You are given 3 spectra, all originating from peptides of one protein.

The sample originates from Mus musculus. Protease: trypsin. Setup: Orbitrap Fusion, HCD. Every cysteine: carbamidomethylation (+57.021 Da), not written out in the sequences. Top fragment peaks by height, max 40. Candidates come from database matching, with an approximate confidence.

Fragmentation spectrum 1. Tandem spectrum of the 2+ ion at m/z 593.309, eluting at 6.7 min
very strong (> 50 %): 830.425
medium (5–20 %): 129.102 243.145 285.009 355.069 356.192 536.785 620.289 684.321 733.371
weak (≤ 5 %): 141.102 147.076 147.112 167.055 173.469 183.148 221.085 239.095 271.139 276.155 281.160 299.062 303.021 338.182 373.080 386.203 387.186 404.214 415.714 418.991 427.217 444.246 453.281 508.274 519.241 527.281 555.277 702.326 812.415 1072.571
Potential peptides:
1) [Acetyl]-AK[GG]PLTDQEK | very strong
Explained peaks: y1-18 (129.10); y1 (147.11); y2 (276.16); b2-18 (338.18); b2 (356.19); y3-18 (386.20); y3-17 (387.19); y3 (404.21); y7^2+ (415.71); internal-PLTD (427.22); internal-K[GG]PL (453.28); y4 (519.24); y8^2+ (536.79); internal-PLTDQ (555.28); y5 (620.29); internal-PLTDQE (684.32); y6 (733.37); y7-18 (812.42); y7 (830.43); y8 (1072.57)

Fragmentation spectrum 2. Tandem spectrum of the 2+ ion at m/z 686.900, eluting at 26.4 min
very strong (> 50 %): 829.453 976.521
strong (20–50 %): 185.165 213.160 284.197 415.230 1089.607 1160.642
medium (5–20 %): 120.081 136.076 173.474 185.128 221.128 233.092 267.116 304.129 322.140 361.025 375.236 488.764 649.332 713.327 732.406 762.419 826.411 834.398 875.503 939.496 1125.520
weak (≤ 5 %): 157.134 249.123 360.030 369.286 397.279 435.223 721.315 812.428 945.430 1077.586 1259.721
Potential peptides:
1) IVALFPK[GG]DISR | very strong
Explained peaks: F immonium (120.08); internal-AL-28 (157.13); internal-AL (185.13); a2 (185.17); b2 (213.16); b3 (284.20); a4 (369.29); y3 (375.24); b4 (397.28); y6^2+ (415.23); y7^2+ (488.76); y5 (732.41); y6-17 (812.43); y6 (829.45); y7 (976.52); y8 (1089.61); y9 (1160.64); y10 (1259.72)
Probable co-eluting peptide: YSALIIGM[Oxidation]AYGAK, 2+, precursor 687.36. Ions: b3 (322.14); b4 (435.22); y7 (713.33); y8 (826.41); y9 (939.50)

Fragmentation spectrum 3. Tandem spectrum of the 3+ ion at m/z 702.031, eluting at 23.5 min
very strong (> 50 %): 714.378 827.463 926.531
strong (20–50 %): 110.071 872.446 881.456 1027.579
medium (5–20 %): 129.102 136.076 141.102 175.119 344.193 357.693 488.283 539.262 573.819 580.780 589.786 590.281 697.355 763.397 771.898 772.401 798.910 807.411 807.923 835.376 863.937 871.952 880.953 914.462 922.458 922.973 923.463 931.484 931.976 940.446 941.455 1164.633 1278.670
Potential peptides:
1) K[GG]TFAYTNHTVLPEALER | very strong
Explained peaks: H immonium (110.07); Y immonium (136.08); y1 (175.12); b2 (344.19); y6^2+ (357.69); y4 (488.28); b8^2+ (539.26); y10-18^2+ (573.82); b9-18^2+ (580.78); b9^2+ (589.79); y6-17 (697.36); y6 (714.38); y13^2+ (771.90); y13^2+ isotope (772.40); y14-17^2+ (798.91); y14^2+ (807.41); y7 (827.46); y15-18^2+ (871.95); y15-17^2+ (872.45); y15^2+ (880.95); y15^2+ isotope (881.46); y8 (926.53); y16^2+ (931.48); b7 (940.45); y9 (1027.58); y10 (1164.63); y11 (1278.67)

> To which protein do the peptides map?
Glycogen phosphorylase, liver form (Pygl, Q9ET01).

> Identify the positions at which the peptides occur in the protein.
AKPLTDQEK (2-10), KTFAYTNHTVLPEALER (371-387), IVALFPKDISR (415-425).

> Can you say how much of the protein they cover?
37 of 850 residues covered (4%).